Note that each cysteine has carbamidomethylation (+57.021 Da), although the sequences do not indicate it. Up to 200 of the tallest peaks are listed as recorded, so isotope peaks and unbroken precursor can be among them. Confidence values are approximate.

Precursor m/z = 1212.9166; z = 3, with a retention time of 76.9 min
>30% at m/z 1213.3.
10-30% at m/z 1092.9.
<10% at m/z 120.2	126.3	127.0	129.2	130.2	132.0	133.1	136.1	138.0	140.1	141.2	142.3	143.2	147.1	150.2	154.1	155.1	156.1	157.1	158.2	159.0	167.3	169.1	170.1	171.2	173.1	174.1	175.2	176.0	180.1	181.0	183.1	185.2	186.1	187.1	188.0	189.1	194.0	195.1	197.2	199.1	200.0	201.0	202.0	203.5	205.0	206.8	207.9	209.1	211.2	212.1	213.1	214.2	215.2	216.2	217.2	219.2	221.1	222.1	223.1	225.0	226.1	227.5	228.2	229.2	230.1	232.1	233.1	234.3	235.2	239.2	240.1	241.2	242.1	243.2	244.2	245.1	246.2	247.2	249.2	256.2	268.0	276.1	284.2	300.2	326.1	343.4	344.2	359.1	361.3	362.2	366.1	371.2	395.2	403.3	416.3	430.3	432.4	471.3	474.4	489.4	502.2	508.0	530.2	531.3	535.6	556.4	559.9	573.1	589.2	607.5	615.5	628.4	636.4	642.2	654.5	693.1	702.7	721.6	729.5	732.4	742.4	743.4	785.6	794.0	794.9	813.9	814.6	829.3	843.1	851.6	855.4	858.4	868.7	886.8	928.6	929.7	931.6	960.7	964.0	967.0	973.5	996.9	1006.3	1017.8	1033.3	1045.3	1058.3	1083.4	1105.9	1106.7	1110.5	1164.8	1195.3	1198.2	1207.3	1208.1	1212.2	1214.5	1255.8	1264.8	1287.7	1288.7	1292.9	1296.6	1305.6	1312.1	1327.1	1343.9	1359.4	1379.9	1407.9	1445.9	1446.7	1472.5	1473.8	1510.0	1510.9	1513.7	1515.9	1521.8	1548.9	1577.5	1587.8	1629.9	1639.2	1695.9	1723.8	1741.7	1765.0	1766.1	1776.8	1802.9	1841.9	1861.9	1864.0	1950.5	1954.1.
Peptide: VFDVYDDRTVVYPGHGDDTTLGAERPSLAEWR - confident, 99%
Mods: none; Molecular formula: C161H238N44O53; Mass error: -0.0 ppm; Cleavages seen: 14 of 31; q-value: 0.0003; Order not shown by the fragments: V1-F2, D3-D6, D7-T9, H15-D17, L21-E24, P26-E30
Fragment assignments: [(120.2, "imm(F)"), (136.1, "imm(Y)"), (157.1, "y1-H2O+"), (175.2, "y1+"), (219.2, "a2+"), (247.2, "b2+"), (361.3, "y2+"), (508.0, "y8++"), (693.1, "y12++"), (785.6, "b13++"), (794.0, "y14++"), (813.9, "b14++"), (843.1, "y23+++"), (851.6, "y15++"), (858.4, "y7+"), (967.0, "y26+++"), (1006.3, "y18++"), (1083.4, "y20++"), (1092.9, "y29+++ or b30+++"), (1164.8, "y21++"), (1207.3, "precursor-H2O+++"), (1312.1, "b24++")]

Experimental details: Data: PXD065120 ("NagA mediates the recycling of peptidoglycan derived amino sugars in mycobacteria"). The origin of the sample is Mycolicibacterium smegmatis. Sample details: material: whole cells; medium: Middlebrook 7H9; time: mid-exponential phase (OD600 0.8); genotype: wild type. The sample was digested using trypsin. Analysis was carried out on Orbitrap Fusion. Fragment m/z values are accurate only to about 0.5.